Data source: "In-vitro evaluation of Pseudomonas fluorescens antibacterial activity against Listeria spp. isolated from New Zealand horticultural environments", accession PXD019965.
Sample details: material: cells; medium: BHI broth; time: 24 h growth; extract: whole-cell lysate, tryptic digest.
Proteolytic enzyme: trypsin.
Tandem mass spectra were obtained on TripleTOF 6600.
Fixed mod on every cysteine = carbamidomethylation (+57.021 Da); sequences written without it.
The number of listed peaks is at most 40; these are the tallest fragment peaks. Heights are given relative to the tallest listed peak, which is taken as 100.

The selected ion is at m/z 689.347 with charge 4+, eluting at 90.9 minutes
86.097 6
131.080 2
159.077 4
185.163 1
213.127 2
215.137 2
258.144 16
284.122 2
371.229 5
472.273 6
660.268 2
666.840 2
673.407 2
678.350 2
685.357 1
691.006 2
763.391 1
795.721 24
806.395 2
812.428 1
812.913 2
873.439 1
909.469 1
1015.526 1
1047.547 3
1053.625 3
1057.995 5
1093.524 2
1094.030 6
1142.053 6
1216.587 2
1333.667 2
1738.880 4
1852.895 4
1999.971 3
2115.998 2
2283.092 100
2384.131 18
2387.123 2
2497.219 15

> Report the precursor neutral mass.
It comes to 2753.359 Da, via (m/z − 1.00728) × 4.

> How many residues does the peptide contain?
Number of residues: 25.

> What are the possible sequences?
* SAVITPADFNDYKVADMSLAAWGRR	almost certain, 99%

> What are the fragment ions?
[(1047.55, "y(9)"), (666.84, "y(12)++"), (812.43, "y(14)++"), (1738.88, "y(15)"), (1852.90, "y(16)"), (1999.97, "y(17)"), (1058.00, "y(18)++"), (1093.52, "y(19)++"), (2283.09, "y(20)"), (1142.05, "y(20)++"), (2384.13, "y(21)"), (2497.22, "y(22)"), (159.08, "b(2)"), (258.14, "b(3)"), (371.23, "b(4)"), (472.27, "b(5)"), (1216.59, "y(11)-NH3"), (131.08, "a(2)"), (215.14, "internal IT"), (284.12, "internal PAD"), (86.10, "immonium L/I")]